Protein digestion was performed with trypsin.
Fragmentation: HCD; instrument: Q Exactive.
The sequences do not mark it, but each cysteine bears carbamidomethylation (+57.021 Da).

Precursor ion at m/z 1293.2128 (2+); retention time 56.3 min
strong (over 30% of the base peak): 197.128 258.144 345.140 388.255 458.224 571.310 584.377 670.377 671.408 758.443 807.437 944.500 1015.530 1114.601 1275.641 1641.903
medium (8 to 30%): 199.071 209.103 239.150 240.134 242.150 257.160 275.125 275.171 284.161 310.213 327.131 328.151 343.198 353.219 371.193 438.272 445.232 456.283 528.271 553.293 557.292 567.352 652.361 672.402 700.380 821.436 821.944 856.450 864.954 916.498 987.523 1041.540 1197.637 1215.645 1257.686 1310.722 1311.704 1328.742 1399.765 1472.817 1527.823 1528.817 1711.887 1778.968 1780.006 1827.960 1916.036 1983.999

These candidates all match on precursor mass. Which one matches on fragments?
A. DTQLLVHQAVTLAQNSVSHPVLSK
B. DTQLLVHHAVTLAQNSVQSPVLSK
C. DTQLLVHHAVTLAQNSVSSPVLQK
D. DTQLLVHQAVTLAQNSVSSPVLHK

Candidate C. Compare the matched b and y ions: 7 for A, 21 for B, 24 for C and 7 for D.

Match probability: 0.99
Assignments:
- 275.17: y2
- 388.26: y3
- 584.38: y5
- 671.41: y6
- 758.44: y7
- 1257.69: y12
- 1778.97: y17
- 1916.04: y18
- 345.14: b3
- 458.22: b4
- 571.31: b5
- 670.38: b6
- 807.44: b7
- 944.50: b8
- 1015.53: b9
- 1114.60: b10
- 1215.65: b11
- 1328.74: b12
- 1399.77: b13
- 700.38: b13^2
- 1527.82: b14
- 821.44: b15^2
- 864.95: b16^2
- 1827.96: b17
- 257.16: y2-H2O
- 258.14: y2-NH3
- 567.35: y5-NH3
- 199.07: b2-H2O
- 327.13: b3-H2O
- 553.29: b5-H2O
- 652.36: b6-H2O
- 1197.64: b11-H2O
- 1310.72: b12-H2O
- 1311.70: b12-NH3
- 1711.89: b16-NH3
- 856.45: b16-NH3^2
- 1984.00: b19-H2O
- 916.50: a8
- 197.13: int. PV
- 209.10: int. HA
- 242.15: int. QL
- 275.13: int. HH
- 284.16: int. SPV
- 310.21: int. PVL
- 343.20: int. TQL
- 371.19: int. VSSP
- 438.27: int. PVLQ
- 445.23: int. VHHA
- 456.28: int. TQLL
- 821.94: b15^2+i
- 1528.82: b14+i